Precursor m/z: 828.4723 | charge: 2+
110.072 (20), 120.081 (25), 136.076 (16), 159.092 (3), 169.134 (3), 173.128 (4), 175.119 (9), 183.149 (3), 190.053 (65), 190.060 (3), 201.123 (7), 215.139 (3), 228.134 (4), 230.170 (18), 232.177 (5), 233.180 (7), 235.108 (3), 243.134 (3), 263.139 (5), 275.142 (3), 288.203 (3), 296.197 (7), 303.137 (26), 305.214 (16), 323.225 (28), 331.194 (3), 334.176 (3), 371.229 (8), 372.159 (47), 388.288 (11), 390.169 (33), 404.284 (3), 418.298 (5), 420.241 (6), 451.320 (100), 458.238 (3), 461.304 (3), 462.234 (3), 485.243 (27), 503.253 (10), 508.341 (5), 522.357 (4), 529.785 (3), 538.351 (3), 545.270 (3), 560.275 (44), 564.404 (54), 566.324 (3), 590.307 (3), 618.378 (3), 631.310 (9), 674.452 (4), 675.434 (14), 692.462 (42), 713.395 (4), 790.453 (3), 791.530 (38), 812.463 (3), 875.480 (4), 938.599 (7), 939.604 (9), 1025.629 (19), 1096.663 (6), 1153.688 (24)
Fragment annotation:
451.320: y1 +K(tmtpro)
564.404: y2 +I
692.462: y3 +Q
791.530: y4 +V
938.599: y5 +F
1025.629: y6 +S
1096.663: y7 +A
1153.688: y8 +G
190.053: b1 +(ac)-M(ox)
303.137: b2 +L
390.169: b3 +S
503.253: b4 +L
560.275: b5 +G
631.310: b6 +A
674.452: y3-H2O
675.434: y3-NH3
372.159: b3-H2O
485.243: b4-H2O
275.142: a2
173.128: int(LS-CO)
201.123: int(LS)
228.134: int(VQ)
235.108: int(SF)
334.176: int(SFV)
371.229: int(LSLG)
462.234: int(SFVQ)
120.081: Imm-F
305.214: whole tag
Top candidate: (ac)-M(ox)LSLGASFVQIK(tmtpro)
How sure: secure
Elemental formula: C69[13C]7H127N15[15N]2O21S
Theoretical neutral mass: 1654.9289 Da
Explained intensity: 75%
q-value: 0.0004
Measured neutral mass: 1654.930 Da

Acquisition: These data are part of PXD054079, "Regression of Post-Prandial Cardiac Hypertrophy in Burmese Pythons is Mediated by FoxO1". This one is from Python bivittatus. The digestion used trypsin. The mass spectrometer used for acquisition was Q Exactive HF-X. Processing: isotope clusters collapsed and converted to charge 1; other peaks left as measured.